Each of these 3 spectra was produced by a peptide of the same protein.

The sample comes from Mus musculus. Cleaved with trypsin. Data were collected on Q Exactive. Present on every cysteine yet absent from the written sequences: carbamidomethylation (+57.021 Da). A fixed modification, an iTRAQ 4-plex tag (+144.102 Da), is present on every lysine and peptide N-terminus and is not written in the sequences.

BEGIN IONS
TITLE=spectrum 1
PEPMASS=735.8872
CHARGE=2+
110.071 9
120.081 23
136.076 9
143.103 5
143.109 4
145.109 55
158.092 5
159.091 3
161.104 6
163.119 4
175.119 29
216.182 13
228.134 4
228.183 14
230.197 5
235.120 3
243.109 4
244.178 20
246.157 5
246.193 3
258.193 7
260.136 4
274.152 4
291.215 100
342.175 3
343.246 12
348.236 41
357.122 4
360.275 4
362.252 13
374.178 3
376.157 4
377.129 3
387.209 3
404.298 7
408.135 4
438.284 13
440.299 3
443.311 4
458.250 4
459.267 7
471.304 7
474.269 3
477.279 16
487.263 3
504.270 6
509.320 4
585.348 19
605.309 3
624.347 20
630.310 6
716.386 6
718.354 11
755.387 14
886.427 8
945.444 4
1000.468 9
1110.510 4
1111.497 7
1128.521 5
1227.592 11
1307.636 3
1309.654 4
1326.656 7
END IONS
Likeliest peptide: VVQNMMFEGK
Reliability: 99%
What each peak is: 120.081 is immonium F; 145.109 is tag ion; 216.182 is a1; 228.134 is VQ internal; 243.109 is QN internal; 244.178 is b1; 291.215 is y1; 342.175 is VQN internal; 343.246 is b2; 348.236 is y2; 377.129 is NMM internal; 443.311 is a3; 459.267 is y3-H2O; 471.304 is b3; 477.279 is y3; 585.348 is b4; 624.347 is y4; 716.386 is b5; 755.387 is y5; 886.427 is y6; 1000.468 is y7; 1110.510 is y8-H2O; 1111.497 is y8-NH3; 1128.521 is y8; 1227.592 is y9

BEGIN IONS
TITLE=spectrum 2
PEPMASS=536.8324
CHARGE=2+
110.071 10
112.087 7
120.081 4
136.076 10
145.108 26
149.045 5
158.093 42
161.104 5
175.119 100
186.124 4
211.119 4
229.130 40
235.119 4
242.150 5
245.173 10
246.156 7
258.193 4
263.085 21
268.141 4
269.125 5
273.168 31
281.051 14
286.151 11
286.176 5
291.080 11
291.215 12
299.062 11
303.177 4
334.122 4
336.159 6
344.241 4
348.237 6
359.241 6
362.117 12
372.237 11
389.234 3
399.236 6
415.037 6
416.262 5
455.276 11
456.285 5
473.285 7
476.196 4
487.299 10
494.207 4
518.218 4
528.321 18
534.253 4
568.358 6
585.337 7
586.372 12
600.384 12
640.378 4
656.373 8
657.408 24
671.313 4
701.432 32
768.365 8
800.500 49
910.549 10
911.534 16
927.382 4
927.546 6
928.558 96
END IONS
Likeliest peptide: QVTLALQR
Reliability: 99%
What each peak is: 112.087 is immonium R-NH3; 145.108 is tag ion; 158.093 is y1-NH3; 175.119 is y1; 242.150 is LQ internal; 245.173 is a1; 273.168 is b1; 286.151 is y2-NH3; 286.176 is TLA internal; 303.177 is y2; 344.241 is a2; 372.237 is b2; 399.236 is y3-NH3; 416.262 is y3; 455.276 is b3-H2O; 473.285 is b3; 487.299 is y4; 528.321 is p-NH3^2+; 568.358 is b4-H2O; 586.372 is b4; 600.384 is y5; 640.378 is b5-NH3; 657.408 is b5; 701.432 is y6; 800.500 is y7

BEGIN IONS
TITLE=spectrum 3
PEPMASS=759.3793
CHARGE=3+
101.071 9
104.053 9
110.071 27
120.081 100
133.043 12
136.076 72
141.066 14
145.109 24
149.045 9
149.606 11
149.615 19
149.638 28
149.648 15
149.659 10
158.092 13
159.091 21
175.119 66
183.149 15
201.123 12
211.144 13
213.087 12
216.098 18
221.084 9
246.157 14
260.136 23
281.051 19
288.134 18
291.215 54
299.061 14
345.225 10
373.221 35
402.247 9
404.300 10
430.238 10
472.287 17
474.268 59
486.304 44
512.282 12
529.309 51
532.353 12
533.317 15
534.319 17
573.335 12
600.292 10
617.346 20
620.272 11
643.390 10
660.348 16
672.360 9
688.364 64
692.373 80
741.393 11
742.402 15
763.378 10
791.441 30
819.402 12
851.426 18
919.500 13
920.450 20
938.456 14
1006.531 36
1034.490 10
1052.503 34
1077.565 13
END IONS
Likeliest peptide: DIISDYSNFASQVYGPLSR
Reliability: 99%
What each peak is: 101.071 is immonium Q; 120.081 is immonium F; 136.076 is immonium Y; 145.109 is tag ion; 158.092 is y1-NH3; 175.119 is y1; 183.149 is PL-CO internal; 201.123 is IS internal; 211.144 is PL internal; 216.098 is SQ internal; 260.136 is b1; 345.225 is a2; 373.221 is b2; 472.287 is y4; 486.304 is b3; 512.282 is y5-NH3; 529.309 is y5; 573.335 is b4; 688.364 is b5; 692.373 is y6; 791.441 is y7; 851.426 is b6; 919.500 is y8; 920.450 is b7-H2O; 938.456 is b7; 1006.531 is y9; 1034.490 is b8-H2O; 1052.503 is b8; 1077.565 is y10

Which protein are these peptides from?
Cilia- and flagella-associated protein 91 (Cfap91, Q8BRC6).

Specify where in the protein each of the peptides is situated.
DIISDYSNFASQVYGPLSR (358-376), VVQNMMFEGK (506-515), QVTLALQR (544-551).

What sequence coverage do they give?
5% of the protein: 37 of 783 residues.